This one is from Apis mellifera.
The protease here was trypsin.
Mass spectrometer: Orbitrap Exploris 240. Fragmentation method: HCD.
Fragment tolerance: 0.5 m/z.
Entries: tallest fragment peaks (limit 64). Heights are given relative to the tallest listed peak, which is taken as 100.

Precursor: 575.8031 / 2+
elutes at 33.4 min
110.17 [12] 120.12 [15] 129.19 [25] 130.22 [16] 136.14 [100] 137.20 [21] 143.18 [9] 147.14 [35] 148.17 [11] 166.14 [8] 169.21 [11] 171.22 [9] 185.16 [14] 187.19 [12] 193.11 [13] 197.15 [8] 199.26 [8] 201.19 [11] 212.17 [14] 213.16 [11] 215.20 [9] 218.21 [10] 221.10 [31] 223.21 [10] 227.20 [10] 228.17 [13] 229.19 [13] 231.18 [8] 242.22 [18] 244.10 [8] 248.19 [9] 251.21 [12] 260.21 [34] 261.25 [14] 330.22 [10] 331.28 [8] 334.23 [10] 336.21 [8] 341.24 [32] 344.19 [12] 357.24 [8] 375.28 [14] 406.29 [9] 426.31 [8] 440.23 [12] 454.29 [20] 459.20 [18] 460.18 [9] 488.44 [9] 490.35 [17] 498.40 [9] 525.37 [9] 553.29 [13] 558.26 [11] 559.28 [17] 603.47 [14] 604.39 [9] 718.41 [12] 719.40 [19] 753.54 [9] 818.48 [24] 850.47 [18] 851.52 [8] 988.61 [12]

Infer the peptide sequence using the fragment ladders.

With m/z 575.8031 and charge 2+, the precursor has a neutral mass of 1149.592 Da.

y series, read from the C-terminus, starting from water plus a proton (19.018):
y1 147.14: +128.12 = K/Q
y2 260.21: +113.07 = L/I
y3 375.28: +115.07 = D
y4 488.44: +113.16 = L/I
y5 603.47: +115.03 = D
y6 718.41: +114.94 = D
Going from the last y ion to the whole peptide (MH+): 432.19 = a gap that this step does not resolve

b ladder from the N-terminus, baseline proton = 1.007:
b2 221.10: +220.09 = maybe G + Y; order not shown
b3 334.23: +113.13 = L/I

The complement of y 718.41 lies 98.97 from b 334.23: V

These steps get as far as [220.09]LVDDLDL(K/Q), leaving the gaps open. Leu and Ile weigh the same, so both are written L.

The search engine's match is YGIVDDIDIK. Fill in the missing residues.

YG accounts for the 220.09 gap (calc. 220.085).
The peptide's calculated mass is 1149.592 Da.

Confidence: near certain, 99%
Annotated peaks:
147.14	y1
260.21	y2
375.28	y3
488.44	y4
603.47	y5
718.41	y6
221.10	b2
334.23	b3
242.22	y2-H2O
357.24	y3-H2O
193.11	a2